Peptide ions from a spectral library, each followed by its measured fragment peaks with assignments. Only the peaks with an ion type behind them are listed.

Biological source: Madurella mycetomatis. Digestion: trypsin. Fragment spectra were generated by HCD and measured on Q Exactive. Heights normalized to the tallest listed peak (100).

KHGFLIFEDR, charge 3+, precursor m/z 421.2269
{158.092, 25} [y(1)-NH3+] {175.119, 99} [y(1)+] {266.161, 13} [b(2)+]
{273.119, 15} [y(2)-NH3+] {290.146, 56} [y(2)+] {342.155, 18} [int. HGF]
{401.180, 8} [y(3)-H2O+] {419.188, 33} [y(3)+] {455.241, 20} [int. HGFL]
{555.341, 11} [a(5)+] {566.257, 100} [y(4)+] {583.331, 21} [b(5)+]
{679.344, 18} [y(5)+]
Match probability: 99%

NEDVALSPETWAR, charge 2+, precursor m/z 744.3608
{157.133, 14} [int. AL-CO] {159.091, 9} [immonium W] {175.119, 50} [y(1)+]
{185.093, 9} [int. SP] {185.129, 42} [int. AL] {187.108, 15} [int. DV-CO]
{201.124, 10} [int. LS] {215.103, 13} [int. DV] {216.098, 27} [a(2)+]
{217.082, 21} [int. ED-CO] {226.082, 25} [b(2)-H2O+] {227.066, 31} [b(2)-NH3+]
{227.102, 17} [int. PE] {244.092, 100} [b(2)+] {245.076, 17} [int. ED]
{246.156, 18} [y(2)+] {286.139, 14} [int. DVA] {314.136, 9} [int. SPE]
{328.151, 15} [int. PET] {341.110, 21} [b(3)-H2O+] {342.094, 21} [b(3)-NH3+]
{359.120, 82} [b(3)+] {458.191, 17} [b(4)+] {511.212, 9} [b(5)-H2O+]
{529.233, 14} [b(5)+] {533.282, 31} [y(4)+] {759.381, 67} [y(6)+]
{846.409, 100} [y(7)+] {942.464, 11} [y(8)-NH3+] {959.497, 88} [y(8)+]
{1030.527, 87} [y(9)+] {1129.603, 27} [y(10)+] {1130.601, 28} [y(10)+ isotope]
{1244.625, 19} [y(11)+]
Match probability: 99%

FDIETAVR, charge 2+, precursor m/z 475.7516
{158.093, 29} [y(1)-NH3+] {175.119, 100} [y(1)+] {235.106, 34} [a(2)+]
{257.161, 56} [y(2)-NH3+] {263.103, 29} [b(2)+] {274.187, 85} [y(2)+]
{345.228, 11} [y(3)+] {446.273, 72} [y(4)+] {557.304, 18} [y(5)-H2O+]
{575.316, 77} [y(5)+] {688.400, 89} [y(6)+] {803.424, 50} [y(7)+]
Match probability: 99%

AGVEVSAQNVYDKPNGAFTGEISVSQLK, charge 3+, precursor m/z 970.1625
{159.076, 16} [int. SA] {183.113, 58} [int. IS-H2O] {186.124, 27} [int. NV-CO]
{200.102, 17} [int. AQ] {200.139, 17} [a(3)+] {201.123, 41} [int. IS]
{212.103, 14} [int. PN] {214.118, 17} [int. NV] {216.098, 27} [int. SQ]
{228.134, 93} [b(3)+] {229.118, 49} [int. VE] {243.108, 19} [int. QN]
{244.129, 15} [int. DK] {260.196, 29} [y(2)+] {269.124, 33} [int. PNG]
{286.140, 34} [int. GVE] {287.137, 22} [int. SAQ] {288.120, 15} [int. TGE]
{314.144, 22} [int. AQN] {329.180, 42} [a(4)+] {339.164, 15} [b(4)-H2O+]
{340.158, 21} [int. PNGA] {342.178, 22} [int. QNV] {357.177, 73} [b(4)+]
{370.245, 16} [y(3)-H2O+] {371.228, 18} [y(3)-NH3+] {401.176, 19} [int. SAQN]
{428.251, 21} [int. VSQL] {475.287, 100} [y(4)+] {574.351, 22} [y(5)+]
{661.391, 55} [y(6)+] {774.463, 40} [y(7)+] {960.532, 43} [y(9)+]
{1061.581, 44} [y(10)+] {1208.650, 34} [y(11)+] {1336.716, 20} [y(13)+]
{1530.802, 19} [y(15)-NH3+] {1547.809, 81} [y(15)+] {1675.883, 18} [y(16)+]
{1790.911, 19} [y(17)+]
Match probability: 99%